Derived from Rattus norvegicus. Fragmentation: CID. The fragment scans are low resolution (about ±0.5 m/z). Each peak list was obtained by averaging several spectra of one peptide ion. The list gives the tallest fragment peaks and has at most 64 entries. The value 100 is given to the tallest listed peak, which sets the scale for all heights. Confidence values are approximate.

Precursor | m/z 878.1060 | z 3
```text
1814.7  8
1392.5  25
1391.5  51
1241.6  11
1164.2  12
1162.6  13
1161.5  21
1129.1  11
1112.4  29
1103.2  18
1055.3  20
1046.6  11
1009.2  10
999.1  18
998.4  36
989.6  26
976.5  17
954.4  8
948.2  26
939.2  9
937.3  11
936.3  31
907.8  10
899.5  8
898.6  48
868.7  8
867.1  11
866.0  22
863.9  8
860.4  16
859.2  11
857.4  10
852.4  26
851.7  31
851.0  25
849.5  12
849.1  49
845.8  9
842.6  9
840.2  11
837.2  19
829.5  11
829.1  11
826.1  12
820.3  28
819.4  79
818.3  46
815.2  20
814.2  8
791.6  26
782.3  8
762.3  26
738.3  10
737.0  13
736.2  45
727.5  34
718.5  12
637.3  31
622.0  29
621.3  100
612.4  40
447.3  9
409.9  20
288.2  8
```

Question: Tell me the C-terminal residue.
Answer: R (arginine).

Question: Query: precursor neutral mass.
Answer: Computed: 2631.296 Da. Method: (m/z − 1.00728) × 3.

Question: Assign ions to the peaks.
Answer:
288.2 → y(2)
818.3 → y(7)
976.5 → y(9)
1241.6 → y(12)
621.3 → y(12)^2
727.5 → y(14)^2
791.6 → y(15)^2
849.1 → y(16)^2
898.6 → y(17)^2
948.2 → y(18)^2
998.4 → y(19)^2
1055.3 → y(20)^2
1112.4 → y(21)^2
637.3 → b(6)
738.3 → b(7)
837.2 → b(8)
936.3 → b(9)
1391.5 → b(13)
829.1 → b(16)^2
857.4 → b(17)^2
1814.7 → b(18)
907.8 → b(18)^2
612.4 → y(12)-18^2
782.3 → y(15)-18^2
989.6 → y(19)-18^2
819.4 → b(8)-18
1164.2 → b(23)-18^2
409.9 → b(4) or y(7)^2
1161.5 → y(22)^2 or b(11)-18
820.3 → b(8)-18 iso1
937.3 → b(9) iso1
1392.5 → b(13) iso1

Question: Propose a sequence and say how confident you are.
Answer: Q(pyro)AQVNLTVVDKPDPPAGTPC(cam)ASDIR [very strong, 99%]

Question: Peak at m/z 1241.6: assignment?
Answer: The peak at m/z 1241.6 is y(12): the last 12 residues (PPAGTPCASDIR), charge 1+.